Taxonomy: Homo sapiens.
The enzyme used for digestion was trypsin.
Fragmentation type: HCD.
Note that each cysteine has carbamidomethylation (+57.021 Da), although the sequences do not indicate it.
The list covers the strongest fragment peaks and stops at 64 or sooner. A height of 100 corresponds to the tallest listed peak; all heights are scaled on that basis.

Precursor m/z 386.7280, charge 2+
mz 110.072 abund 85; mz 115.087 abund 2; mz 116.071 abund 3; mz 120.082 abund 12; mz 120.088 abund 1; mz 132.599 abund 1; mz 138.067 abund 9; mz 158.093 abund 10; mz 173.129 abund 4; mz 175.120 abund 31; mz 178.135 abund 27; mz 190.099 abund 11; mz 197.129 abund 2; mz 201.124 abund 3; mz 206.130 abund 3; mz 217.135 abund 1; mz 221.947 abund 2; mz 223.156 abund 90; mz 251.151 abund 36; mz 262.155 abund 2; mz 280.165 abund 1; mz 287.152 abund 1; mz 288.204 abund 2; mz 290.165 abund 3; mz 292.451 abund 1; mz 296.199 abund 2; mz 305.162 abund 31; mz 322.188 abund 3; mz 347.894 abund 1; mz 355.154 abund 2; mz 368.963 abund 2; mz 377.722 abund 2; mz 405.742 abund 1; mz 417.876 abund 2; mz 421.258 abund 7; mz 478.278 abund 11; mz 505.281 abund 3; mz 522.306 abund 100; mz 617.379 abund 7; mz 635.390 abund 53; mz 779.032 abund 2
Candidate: HITVFR (very strong)
Modifications: none | Precursor error: +3.0 ppm | Matched intensity: 84% | Bond coverage: 5 of 5 | Source protein: Lysophosphatidic acid receptor 1 (LPAR1, Q92633) | Residues: 147-152 | Order not fixed by the main ion series: none
Explained peaks: 110.072: H immonium, 120.082: F immonium, 158.093: y1-NH3, 173.129: int. TV-CO, 175.120: y1, 201.124: int. TV, 217.135: b4-H2O++, 223.156: a2, 251.151: b2, 305.162: y2-NH3, 322.188: y2, 377.722: precursor-H2O++, 421.258: y3, 505.281: y4-NH3, 522.306: y4, 617.379: y5-H2O, 635.390: y5